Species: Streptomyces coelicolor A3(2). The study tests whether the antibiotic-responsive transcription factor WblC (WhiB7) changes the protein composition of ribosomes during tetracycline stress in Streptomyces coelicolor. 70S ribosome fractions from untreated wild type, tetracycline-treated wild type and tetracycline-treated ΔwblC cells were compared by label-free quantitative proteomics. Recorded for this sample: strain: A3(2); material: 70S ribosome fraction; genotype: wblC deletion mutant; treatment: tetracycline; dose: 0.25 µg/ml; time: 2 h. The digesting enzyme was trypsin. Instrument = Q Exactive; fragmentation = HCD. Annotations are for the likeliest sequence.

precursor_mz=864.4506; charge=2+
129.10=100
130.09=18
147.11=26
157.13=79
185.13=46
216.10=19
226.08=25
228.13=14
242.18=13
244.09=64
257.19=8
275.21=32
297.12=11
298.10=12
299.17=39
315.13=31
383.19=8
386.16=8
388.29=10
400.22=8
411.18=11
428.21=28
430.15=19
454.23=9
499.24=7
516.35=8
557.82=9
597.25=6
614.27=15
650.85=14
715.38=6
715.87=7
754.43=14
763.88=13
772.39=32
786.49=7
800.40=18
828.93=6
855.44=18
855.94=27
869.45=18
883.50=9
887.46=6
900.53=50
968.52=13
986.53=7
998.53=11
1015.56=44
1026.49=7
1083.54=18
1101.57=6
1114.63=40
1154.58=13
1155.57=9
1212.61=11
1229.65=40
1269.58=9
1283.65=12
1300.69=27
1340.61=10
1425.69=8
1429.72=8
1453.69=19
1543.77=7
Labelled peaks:
m/z 147.11: y1
m/z 275.21: y2
m/z 388.29: y3
m/z 516.35: y5
m/z 786.49: y7
m/z 900.53: y8
m/z 1015.56: y9
m/z 1114.63: y10
m/z 557.82: y10^2
m/z 1229.65: y11
m/z 1300.69: y12
m/z 650.85: y12^2
m/z 1429.72: y13
m/z 1543.77: y14
m/z 772.39: y14^2
m/z 828.93: y15^2
m/z 185.13: b2
m/z 299.17: b3
m/z 428.21: b4
m/z 499.24: b5
m/z 614.27: b6
m/z 1269.58: b12
m/z 1340.61: b13
m/z 1453.69: b14
m/z 129.10: y1-H2O
m/z 130.09: y1-NH3
m/z 257.19: y2-H2O
m/z 883.50: y8-NH3
m/z 998.53: y9-NH3
m/z 1283.65: y12-NH3
m/z 763.88: y14-NH3^2
m/z 411.18: b4-NH3
m/z 597.25: b6-NH3
m/z 157.13: a2
m/z 400.22: a4
m/z 1425.69: a14
m/z 855.44: prec-H2O^2
m/z 855.94: prec-NH3^2
m/z 216.10: int. NE-CO
m/z 226.08: int. NE-H2O
m/z 228.13: int. LN
m/z 242.18: int. LK
m/z 244.09: int. NE
m/z 297.12: int. NEA-H2O
m/z 315.13: int. NEA
m/z 430.15: int. NEAD
Rank 1: ALNEADVDNNRGALKK (confidence 0.99)
PTMs: none; Molecular formula: C71H122N24O26; Monoisotopic mass: 1726.8962 Da; Share of listed intensity explained: 85%; Bonds covered: 14 of 15; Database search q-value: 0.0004; Protein's organism: Streptomyces coelicolor; Order not fixed by the main ion series: N10-R11